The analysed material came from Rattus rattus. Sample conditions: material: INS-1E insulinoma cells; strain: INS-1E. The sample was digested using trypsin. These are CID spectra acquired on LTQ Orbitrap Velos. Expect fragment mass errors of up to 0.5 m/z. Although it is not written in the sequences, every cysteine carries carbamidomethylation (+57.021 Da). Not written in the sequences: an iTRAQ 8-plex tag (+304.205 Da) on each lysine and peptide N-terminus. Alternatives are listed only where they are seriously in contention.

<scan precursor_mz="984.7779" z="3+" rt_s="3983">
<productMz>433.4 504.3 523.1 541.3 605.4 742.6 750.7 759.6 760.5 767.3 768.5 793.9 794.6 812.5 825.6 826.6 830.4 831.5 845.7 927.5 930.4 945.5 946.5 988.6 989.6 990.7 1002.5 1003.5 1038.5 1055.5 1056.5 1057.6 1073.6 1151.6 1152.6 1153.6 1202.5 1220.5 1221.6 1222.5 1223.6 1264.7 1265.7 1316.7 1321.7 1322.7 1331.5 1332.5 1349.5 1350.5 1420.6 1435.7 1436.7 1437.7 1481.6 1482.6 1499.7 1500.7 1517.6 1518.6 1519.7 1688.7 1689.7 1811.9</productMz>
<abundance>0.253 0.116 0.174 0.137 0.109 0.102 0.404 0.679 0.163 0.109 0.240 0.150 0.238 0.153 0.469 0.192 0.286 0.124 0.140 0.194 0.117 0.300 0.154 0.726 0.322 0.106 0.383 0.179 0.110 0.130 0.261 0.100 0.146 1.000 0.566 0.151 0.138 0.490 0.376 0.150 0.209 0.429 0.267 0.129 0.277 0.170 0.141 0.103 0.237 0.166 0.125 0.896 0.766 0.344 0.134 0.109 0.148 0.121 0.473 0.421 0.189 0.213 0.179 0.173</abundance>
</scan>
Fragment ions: 433.4 b1; 504.3 b2; 541.3 y4; 605.4 b3; 759.6 y13^2; 767.3 b11^2; 768.5 b4; 825.6 b5; 826.6 b5 iso1; 830.4 y7; 831.5 y7 iso1; 927.5 y8-H2O; 945.5 y8; 946.5 y8 iso1; 988.6 b6; 989.6 b6 iso1; 1055.5 y9-H2O or y18-H2O^2; 1073.6 y9; 1151.6 b7; 1152.6 b7 iso1; 1202.5 y10-H2O; 1220.5 y10; 1221.6 y10 iso1; 1264.7 b8; 1265.7 b8 iso1; 1321.7 b9; 1322.7 b9 iso1; 1349.5 y11; 1350.5 y11 iso1; 1420.6 y12; 1435.7 b10; 1436.7 b10 iso1; 1517.6 y13; 1518.6 y13 iso1; 1688.7 y15; 1689.7 y15 iso1
Peptide call: QATYGYYLGNPAEFQDSSDHHTF [99%]
Cleavages seen: 17 of 22
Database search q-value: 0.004
Protein: Reticulocalbin-1 (Rcn1, D3ZUB0)
Measured neutral mass: 2951.312 Da
Specificity: one end was not made by the enzyme
Order not shown by the fragments: S17-D19, H20-F23